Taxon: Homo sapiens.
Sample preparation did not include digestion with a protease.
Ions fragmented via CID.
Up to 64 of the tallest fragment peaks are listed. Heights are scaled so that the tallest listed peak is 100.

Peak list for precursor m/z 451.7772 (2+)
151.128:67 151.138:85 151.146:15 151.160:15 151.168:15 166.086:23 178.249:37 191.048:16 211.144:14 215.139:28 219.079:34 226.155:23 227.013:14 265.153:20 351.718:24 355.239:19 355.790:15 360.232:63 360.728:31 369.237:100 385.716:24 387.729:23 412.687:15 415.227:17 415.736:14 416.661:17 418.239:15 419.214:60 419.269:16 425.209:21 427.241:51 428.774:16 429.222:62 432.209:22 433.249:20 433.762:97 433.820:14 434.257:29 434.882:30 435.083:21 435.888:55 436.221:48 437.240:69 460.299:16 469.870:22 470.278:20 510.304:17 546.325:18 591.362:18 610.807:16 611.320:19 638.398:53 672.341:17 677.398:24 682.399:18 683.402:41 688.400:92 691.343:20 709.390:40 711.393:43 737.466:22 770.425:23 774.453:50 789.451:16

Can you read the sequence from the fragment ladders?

With m/z 451.7772 and charge 2+, the precursor has a neutral mass of 901.540 Da.

Series: y; read from: C-terminus; start: water plus a proton (19.018):
y1 166.086: +147.068 = F
y2 265.153: +99.067 = V
y 677.398: +412.245 = a stretch of undetermined residues
y 774.453: +97.055 = P
Step from the final y ion to the whole peptide (MH+): 128.09 = K

From a start of one proton (1.007), the b ions read from the N-terminal end:
b2 226.155: +225.148 = a gap consistent with K + P
b 510.304: +284.149 = a gap consistent with Q + R
b 638.398: +128.094 = K
b 737.466: +99.068 = V
End of the b ladder to MH+ - H2O: 147.07 = F

Result: KP[284.149]KVF, incomplete where a mass is shown.

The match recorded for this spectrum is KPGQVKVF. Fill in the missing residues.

GQV accounts for the 284.149 gap (calc. 284.148).
Whole peptide: calculated 901.539 Da, measured 901.540.

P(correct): 95%
Fragment annotation: {"369.237": "b7^2", "360.232": "b7-18^2", "638.398": "b6", "774.453": "y7", "677.398": "y6", "387.729": "y7^2", "166.086": "y1", "226.155": "b2", "737.466": "b7", "265.153": "y2", "510.304": "b5"}